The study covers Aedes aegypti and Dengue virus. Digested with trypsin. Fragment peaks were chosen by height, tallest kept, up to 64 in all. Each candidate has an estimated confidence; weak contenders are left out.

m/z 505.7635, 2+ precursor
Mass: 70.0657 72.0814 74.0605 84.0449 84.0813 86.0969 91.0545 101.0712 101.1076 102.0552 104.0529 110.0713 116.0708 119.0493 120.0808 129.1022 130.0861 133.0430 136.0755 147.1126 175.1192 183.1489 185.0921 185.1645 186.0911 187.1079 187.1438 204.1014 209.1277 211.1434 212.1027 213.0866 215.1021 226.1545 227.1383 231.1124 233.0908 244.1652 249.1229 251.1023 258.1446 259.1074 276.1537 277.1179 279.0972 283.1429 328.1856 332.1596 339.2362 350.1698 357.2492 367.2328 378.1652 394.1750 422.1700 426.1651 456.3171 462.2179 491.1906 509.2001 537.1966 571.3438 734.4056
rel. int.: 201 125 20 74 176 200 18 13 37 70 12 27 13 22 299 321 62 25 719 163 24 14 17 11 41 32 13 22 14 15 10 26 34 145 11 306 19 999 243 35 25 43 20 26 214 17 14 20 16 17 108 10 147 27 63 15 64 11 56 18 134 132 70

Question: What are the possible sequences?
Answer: EFYDVIPK (confident)

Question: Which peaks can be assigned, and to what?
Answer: 244.1652 y2+, 136.0755 Imm-Y, 129.1022 y1-H2O+, 120.0808 Imm-F, 249.1229 a2+, 279.0972 YD internal, 70.0657 Imm-P, 86.0969 Imm-L/I, 84.0813 Imm-K-NH3, 147.1126 y1+, 378.1652 YDV internal, 226.1545 y2-H2O+, 537.1966 b4-H2O+, 571.3438 y5+, 72.0814 Imm-V, 357.2492 y3+, 84.0449 Imm-E-H2O, 102.0552 a1+, 734.4056 y6+, 456.3171 y4+, 422.1700 b3-H2O+, 130.0861 y1-NH3+, 259.1074 b2-H2O+, 101.1076 Imm-K, 251.1023 YD-CO internal, 215.1021 DV internal, 187.1079 DV-CO internal, 277.1179 b2+, 339.2362 y3-H2O+, 426.1651 FYD internal, 211.1434 IP internal, 328.1856 DVI internal, 183.1489 IP-CO internal, 227.1383 y2-NH3+

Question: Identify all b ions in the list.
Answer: b2.

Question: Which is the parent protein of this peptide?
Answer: Epoxide hydrolase (AaeL_AAEL011314, A0A1S4FSV2, Aedes aegypti), residues 165 to 172.